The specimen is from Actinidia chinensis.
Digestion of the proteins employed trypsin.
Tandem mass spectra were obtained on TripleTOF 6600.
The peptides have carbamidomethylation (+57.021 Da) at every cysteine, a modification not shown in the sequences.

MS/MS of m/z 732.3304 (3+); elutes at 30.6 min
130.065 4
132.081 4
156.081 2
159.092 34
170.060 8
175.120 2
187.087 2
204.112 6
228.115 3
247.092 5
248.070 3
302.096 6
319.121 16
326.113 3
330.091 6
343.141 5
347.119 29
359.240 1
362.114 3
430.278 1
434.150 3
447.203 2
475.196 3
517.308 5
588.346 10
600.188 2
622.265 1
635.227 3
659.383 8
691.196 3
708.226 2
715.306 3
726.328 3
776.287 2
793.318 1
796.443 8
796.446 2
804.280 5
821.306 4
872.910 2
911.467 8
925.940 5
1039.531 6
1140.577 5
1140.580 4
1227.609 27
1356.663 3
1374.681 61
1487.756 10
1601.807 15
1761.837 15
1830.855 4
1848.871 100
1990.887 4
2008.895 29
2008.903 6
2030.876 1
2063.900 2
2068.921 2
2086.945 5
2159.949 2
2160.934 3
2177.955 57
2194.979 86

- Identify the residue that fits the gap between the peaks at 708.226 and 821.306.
  gap=113.080; residue=leucine or isoleucine (L/I); residue mass=113.084

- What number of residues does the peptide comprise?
  Number of residues: 19.

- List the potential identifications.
  1. WCSCNIFSTQDHAASAIAR | 99%

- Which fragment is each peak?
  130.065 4 unknown
132.081 4 unknown
156.081 2 unknown
159.092 34 immonium W
170.060 8 unknown
175.120 2 y1
187.087 2 unknown
204.112 6 unknown
228.115 3 unknown
247.092 5 unknown
248.070 3 internal CS
302.096 6 unknown
319.121 16 a2
326.113 3 unknown
330.091 6 unknown
343.141 5 unknown
347.119 29 b2
359.240 1 y3
362.114 3 internal SCN
430.278 1 y4
434.150 3 b3
447.203 2 unknown
475.196 3 internal SCNI
517.308 5 y5
588.346 10 y6
600.188 2 unknown
622.265 1 unknown
635.227 3 unknown
659.383 8 y7
691.196 3 b5-NH3
708.226 2 b5
715.306 3 unknown
726.328 3 prec-H2O 3+
776.287 2 unknown
793.318 1 a6
796.443 8 y8
796.446 2 unknown
804.280 5 b6-NH3
821.306 4 b6
872.910 2 y16-NH3 2+
911.467 8 y9
925.940 5 unknown
1039.531 6 y10
1140.577 5 y11
1140.580 4 unknown
1227.609 27 y12
1356.663 3 y13-H2O
1374.681 61 y13
1487.756 10 y14
1601.807 15 y15
1761.837 15 y16
1830.855 4 y17-H2O
1848.871 100 y17
1990.887 4 y18-H2O
2008.895 29 y18
2008.903 6 unknown
2030.876 1 unknown
2063.900 2 unknown
2068.921 2 unknown
2086.945 5 unknown
2159.949 2 unknown
2160.934 3 unknown
2177.955 57 unknown
2194.979 86 prec

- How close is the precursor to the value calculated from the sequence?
  That is an error of +0.4 ppm, since the calculated m/z is 732.3301.

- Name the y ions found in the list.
  y1, y3, y4, y5, y6, y7, y8, y9, y10, y11, y12, y13, y14, y15, y16, y17 and y18.

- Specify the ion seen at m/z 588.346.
  m/z 588.346 represents y6, namely the last 6 residues (ASAIAR), charge 1+.